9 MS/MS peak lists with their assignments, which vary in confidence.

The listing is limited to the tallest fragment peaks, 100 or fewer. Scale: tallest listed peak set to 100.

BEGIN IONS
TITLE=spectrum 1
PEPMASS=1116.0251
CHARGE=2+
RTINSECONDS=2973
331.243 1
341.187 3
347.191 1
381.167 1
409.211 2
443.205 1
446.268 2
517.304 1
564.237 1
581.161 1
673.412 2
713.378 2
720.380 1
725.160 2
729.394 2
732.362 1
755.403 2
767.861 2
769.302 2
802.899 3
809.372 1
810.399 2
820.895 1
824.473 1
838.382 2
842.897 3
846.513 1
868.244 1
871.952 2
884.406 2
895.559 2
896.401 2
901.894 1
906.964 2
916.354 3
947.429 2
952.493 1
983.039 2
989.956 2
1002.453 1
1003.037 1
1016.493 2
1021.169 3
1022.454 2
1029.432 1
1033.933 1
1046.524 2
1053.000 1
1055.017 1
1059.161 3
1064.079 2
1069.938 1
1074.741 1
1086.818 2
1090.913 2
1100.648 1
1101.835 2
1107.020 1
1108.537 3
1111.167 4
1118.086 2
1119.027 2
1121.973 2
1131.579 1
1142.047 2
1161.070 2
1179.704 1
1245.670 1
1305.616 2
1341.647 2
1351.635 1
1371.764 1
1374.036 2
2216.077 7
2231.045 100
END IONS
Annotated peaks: 331.243 [y(3)], 446.268 [y(4)], 517.304 [y(5)], 443.205 [b(4)], 916.354 [b(8)], 1029.432 [b(9)], 884.406 [b(16)-H2O^2], 1107.020 [precursor-H2O^2], 2231.045 [precursor]
Candidates: {"GTFHDQDDIPQMSELADIAK": 0.90}

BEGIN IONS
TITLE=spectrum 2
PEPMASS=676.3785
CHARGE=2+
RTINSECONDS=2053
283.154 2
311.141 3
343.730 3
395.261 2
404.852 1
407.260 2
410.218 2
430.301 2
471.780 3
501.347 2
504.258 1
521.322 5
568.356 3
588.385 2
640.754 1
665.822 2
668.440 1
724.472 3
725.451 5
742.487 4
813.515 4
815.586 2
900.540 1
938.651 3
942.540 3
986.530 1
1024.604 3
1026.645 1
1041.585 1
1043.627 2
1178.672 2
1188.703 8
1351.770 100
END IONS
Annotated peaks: 742.487 [y(7)], 813.515 [y(8)], 407.260 [y(8)^2], 942.540 [y(9)], 471.780 [y(9)^2], 521.322 [y(10)^2], 1188.703 [y(11)], 311.141 [b(2)], 410.218 [b(3)], 725.451 [y(7)-NH3], 1024.604 [y(10)-NH3]
Candidates: {"YFVEAGAIAVRR": 0.90}

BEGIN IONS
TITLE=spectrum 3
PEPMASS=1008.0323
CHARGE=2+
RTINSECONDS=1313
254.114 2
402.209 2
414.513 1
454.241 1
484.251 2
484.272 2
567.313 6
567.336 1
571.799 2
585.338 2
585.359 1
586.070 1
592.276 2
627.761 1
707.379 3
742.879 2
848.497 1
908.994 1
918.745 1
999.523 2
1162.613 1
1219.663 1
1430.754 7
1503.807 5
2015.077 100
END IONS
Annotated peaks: 592.276 [y(5)], 1162.613 [y(10)], 1219.663 [y(11)], 1430.754 [y(14)], 742.879 [y(15)-NH3^2], 567.313 [b(6)-H2O], 999.523 [precursor-NH3^2]
Candidates: {"AIEVTAPGGGSLNKKENSSR": 0.60, "none of these": 0.40}

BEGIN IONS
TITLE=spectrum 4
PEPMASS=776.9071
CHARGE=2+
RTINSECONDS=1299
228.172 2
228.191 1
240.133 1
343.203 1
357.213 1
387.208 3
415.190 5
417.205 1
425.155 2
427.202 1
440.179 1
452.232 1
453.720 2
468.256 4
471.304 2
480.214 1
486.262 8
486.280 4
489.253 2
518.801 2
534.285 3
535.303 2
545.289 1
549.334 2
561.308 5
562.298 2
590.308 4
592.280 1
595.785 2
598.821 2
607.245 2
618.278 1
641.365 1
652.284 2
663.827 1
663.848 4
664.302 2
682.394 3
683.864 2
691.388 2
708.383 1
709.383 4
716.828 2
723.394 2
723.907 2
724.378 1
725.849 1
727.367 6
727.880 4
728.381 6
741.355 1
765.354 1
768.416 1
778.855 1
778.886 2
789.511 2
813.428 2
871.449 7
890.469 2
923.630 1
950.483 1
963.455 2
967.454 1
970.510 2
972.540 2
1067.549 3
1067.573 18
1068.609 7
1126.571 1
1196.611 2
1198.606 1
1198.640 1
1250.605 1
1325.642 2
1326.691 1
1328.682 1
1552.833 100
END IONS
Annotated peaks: 561.308 [y(4)], 708.383 [y(5)], 871.449 [y(6)], 970.510 [y(7)], 1067.549 [y(8)], 534.285 [y(8)^2], 1196.611 [y(9)], 1325.642 [y(10)], 727.367 [y(11)^2], 228.172 [b(2)], 357.213 [b(3)], 486.262 [b(4)], 682.394 [b(6)], 1250.605 [b(10)], 468.256 [b(4)-H2O]
Candidates: {"VKEEPVYFEEKR": 0.90}

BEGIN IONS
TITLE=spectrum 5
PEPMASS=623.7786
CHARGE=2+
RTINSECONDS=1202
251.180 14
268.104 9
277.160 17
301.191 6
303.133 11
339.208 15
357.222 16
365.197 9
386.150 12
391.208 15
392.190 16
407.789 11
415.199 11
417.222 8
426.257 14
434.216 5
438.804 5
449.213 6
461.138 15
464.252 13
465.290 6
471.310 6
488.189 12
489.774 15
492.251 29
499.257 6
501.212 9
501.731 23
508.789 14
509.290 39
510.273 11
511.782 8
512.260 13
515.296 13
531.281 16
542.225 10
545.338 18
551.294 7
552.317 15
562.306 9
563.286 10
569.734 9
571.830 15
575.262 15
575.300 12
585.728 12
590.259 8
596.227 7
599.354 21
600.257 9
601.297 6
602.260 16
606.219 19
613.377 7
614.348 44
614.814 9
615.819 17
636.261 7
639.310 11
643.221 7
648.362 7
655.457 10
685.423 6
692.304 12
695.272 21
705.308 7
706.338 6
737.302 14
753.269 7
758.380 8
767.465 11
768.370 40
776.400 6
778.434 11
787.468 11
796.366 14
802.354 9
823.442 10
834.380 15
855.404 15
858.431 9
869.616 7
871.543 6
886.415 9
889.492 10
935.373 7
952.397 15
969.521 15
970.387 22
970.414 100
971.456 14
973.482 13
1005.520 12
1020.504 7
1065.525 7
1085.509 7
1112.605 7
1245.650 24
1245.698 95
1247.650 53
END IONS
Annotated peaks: 639.310 [y(5)], 970.387 [y(8)], 277.160 [b(2)], 737.302 [b(6)], 492.251 [y(4)-H2O], 952.397 [y(8)-H2O]
Candidates: {"YLDSEEYAEK": 0.90}

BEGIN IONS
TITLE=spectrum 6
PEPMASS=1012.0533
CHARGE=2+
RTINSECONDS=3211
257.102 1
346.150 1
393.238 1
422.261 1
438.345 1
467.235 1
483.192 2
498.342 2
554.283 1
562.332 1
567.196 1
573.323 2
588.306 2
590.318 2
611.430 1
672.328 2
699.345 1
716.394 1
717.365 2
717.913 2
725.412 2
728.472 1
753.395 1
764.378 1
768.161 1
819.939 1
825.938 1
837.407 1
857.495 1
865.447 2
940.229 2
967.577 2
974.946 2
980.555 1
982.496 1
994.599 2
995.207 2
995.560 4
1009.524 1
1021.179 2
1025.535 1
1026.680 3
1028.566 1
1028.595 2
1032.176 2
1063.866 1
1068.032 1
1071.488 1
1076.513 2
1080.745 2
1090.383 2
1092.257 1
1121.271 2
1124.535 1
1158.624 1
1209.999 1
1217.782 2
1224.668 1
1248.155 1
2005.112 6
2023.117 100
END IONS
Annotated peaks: 498.342 [y(4)], 611.430 [y(5)], 995.560 [y(9)], 590.318 [b(5)], 753.395 [b(6)], 1028.566 [b(8)], 825.938 [y(14)-NH3^2], 562.332 [a(5)], 2023.117 [precursor]
Candidates: {"ELLSFYKFPGDDIPIIR": 0.90}

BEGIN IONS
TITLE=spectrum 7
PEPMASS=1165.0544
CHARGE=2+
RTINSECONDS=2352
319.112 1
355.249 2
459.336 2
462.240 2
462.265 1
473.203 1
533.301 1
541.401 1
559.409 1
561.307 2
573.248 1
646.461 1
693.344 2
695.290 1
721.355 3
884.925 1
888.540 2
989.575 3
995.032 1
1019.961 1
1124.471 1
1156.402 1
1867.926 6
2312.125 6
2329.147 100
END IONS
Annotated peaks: 459.336 [y(4)], 888.540 [y(8)], 989.575 [y(9)], 884.925 [y(16)^2], 1867.926 [y(17)], 462.240 [b(5)], 561.307 [b(6)], 721.355 [b(7)], 693.344 [a(7)], 2329.147 [precursor]
Candidates: {"GAYGIVC[Carbamidomethyl]SAMNSETNESVAIKK": 0.60, "none of these": 0.40}

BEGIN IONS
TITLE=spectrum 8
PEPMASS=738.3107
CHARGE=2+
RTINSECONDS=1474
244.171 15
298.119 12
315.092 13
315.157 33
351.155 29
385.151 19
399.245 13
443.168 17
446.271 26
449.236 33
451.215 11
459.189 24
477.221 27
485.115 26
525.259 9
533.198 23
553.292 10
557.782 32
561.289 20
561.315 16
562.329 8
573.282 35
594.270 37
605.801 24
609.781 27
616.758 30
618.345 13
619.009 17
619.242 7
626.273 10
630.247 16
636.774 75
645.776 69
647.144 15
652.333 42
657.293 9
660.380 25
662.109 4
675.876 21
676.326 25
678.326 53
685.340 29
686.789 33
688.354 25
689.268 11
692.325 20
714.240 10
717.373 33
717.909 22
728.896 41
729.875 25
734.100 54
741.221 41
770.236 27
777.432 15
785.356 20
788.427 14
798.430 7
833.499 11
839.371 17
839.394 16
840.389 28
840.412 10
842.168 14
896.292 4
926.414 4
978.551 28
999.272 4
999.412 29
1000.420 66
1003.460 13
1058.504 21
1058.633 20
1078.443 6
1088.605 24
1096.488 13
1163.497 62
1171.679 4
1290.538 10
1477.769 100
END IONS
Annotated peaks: 561.289 [y(5)], 676.326 [y(6)], 839.371 [y(7)], 999.412 [y(8)], 1290.538 [y(10)], 645.776 [y(10)^2], 636.774 [y(10)-H2O^2]
Candidates: {"NAQYC[Carbamidomethyl]YDDADLK": 0.90}

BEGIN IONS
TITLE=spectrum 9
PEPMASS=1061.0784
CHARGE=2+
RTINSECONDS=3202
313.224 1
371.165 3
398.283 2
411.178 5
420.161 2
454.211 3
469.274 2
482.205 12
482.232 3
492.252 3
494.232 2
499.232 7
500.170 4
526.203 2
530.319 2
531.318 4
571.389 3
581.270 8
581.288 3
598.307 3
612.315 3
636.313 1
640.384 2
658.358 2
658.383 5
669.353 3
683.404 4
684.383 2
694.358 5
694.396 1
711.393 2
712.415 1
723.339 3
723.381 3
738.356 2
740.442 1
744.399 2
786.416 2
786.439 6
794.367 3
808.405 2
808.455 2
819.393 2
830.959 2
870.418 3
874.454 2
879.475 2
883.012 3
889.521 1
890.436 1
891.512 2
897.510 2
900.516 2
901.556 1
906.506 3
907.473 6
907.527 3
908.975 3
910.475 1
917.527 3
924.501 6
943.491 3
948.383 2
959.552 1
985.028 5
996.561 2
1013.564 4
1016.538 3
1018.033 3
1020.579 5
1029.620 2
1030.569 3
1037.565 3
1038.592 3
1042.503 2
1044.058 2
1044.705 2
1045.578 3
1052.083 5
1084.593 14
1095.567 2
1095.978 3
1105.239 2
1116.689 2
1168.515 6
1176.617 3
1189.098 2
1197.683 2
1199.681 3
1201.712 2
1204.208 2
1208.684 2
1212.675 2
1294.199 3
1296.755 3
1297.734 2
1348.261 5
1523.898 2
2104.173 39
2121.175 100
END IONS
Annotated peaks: 530.319 [y(4)], 658.358 [y(5)], 786.416 [y(6)], 1013.564 [y(8)], 1084.593 [y(9)], 1197.683 [y(10)], 1296.755 [y(11)], 1523.898 [y(13)], 499.232 [b(5)], 598.307 [b(6)], 711.393 [b(7)], 924.501 [b(9)], 1037.565 [b(10)], 482.205 [b(5)-NH3], 581.270 [b(6)-NH3], 694.358 [b(7)-NH3], 808.405 [b(8)-NH3], 906.506 [b(9)-H2O], 907.473 [b(9)-NH3], 1020.579 [b(10)-NH3], 1052.083 [precursor-H2O^2], 2121.175 [precursor]
Candidates: {"QNANAVLNVIANLQQQNLR": 0.90}

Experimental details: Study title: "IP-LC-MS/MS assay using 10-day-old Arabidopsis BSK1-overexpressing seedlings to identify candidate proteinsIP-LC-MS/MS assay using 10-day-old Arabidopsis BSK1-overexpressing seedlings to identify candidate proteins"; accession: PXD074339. Derived from Arabidopsis thaliana. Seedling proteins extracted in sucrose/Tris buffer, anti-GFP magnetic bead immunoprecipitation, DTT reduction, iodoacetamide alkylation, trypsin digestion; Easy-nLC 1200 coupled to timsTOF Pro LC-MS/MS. Sample details: material: seedlings; time: 10 days; extract: anti-GFP immunoprecipitation. The digesting enzyme was trypsin. MS instrument: timsTOF Pro | fragmentation: CID.